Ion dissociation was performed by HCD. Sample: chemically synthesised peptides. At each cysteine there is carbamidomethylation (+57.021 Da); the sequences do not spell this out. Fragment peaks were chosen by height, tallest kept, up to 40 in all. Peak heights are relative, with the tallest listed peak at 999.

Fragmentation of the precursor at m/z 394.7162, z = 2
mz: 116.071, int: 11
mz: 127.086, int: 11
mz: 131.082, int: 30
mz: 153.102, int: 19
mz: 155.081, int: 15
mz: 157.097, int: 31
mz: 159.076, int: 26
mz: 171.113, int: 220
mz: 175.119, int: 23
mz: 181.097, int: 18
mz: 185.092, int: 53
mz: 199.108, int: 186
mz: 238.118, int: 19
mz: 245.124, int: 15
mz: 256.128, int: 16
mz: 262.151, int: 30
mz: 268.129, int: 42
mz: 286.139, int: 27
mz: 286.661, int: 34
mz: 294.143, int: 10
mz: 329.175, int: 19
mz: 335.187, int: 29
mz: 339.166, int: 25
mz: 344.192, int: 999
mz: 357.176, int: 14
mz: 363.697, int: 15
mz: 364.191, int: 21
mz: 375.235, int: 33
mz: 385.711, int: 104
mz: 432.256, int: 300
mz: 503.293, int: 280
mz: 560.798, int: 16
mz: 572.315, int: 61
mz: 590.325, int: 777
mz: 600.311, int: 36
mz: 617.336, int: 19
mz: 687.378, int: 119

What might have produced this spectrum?
TPSAGLSR, near certain

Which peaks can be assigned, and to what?
y(1)	175.119
y(2)	262.151
y(3)	375.235
y(4)	432.256
y(5)	503.293
y(6)	590.325
y(7)	687.378
y(7)(2+)	344.192
b(2)	199.108
b(3)	286.139
b(4)	357.176
y(2)-NH3	245.124
y(6)-H2O	572.315
y(6)-H2O(2+)	286.661
y(7)-H2O(2+)	335.187
b(2)-H2O	181.097
b(3)-H2O	268.129
b(4)-H2O	339.166
a(2)	171.113
prec-H2O(2+)	385.711
internal-SA-CO	131.082
internal-PS-CO	157.097
internal-SA	159.076
internal-PS	185.092
internal-PSA-H2O	238.118
internal-PSA	256.128